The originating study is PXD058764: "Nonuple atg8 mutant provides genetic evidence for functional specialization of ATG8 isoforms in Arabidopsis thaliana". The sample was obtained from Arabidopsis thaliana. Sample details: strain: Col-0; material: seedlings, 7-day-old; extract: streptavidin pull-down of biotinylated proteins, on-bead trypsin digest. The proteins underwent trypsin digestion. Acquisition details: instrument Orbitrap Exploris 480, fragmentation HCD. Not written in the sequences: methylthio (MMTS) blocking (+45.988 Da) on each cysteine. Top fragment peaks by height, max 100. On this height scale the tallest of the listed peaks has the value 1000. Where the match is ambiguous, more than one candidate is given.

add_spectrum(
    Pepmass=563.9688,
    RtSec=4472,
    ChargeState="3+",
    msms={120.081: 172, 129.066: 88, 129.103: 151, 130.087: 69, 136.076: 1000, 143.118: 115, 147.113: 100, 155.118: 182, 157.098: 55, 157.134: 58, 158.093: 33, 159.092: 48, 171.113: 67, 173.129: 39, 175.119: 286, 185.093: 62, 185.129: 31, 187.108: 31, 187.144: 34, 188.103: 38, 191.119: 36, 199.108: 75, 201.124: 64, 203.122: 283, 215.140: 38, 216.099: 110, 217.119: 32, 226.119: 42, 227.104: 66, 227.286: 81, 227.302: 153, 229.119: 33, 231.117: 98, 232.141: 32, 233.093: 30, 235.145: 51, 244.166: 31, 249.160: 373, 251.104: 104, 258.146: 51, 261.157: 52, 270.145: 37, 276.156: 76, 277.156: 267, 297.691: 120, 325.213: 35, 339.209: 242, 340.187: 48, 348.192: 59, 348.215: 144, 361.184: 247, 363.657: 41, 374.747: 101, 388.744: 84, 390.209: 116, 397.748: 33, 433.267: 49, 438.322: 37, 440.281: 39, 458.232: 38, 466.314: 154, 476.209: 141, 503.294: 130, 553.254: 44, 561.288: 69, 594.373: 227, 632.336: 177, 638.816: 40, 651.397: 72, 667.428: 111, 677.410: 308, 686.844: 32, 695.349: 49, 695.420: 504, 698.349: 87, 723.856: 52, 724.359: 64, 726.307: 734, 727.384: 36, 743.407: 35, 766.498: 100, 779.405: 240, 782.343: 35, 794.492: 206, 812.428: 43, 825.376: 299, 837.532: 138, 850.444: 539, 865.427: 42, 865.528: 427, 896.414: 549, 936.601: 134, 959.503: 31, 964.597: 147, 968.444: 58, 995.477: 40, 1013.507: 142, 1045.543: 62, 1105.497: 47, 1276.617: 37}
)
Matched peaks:
136.08,immonium Y
143.12,internal LG-CO
158.09,y1-NH3
171.11,internal LG
173.13,internal TV-CO
175.12,y1
201.12,internal TV
233.09,internal YS-H2O
251.10,internal YS
297.69,b5++
339.21,b6-H2O++
348.22,b6++
361.18,y3
363.66,y6++
388.74,b7-H2O++
397.75,b7++
433.27,b8++
438.32,a4
466.31,b4
476.21,y4
594.37,b5
667.43,a6
677.41,b6-H2O
695.42,b6
726.31,y6
766.50,a7
794.49,b7
825.38,y7
837.53,a8
865.53,b8
896.41,y8
936.60,a9
964.60,b9
995.48,y9
Rank 1: [Delta:H(2)C(2)]-RLGIQTVAVYSDADR (confidence 65%)
Observed mass: 1688.885 Da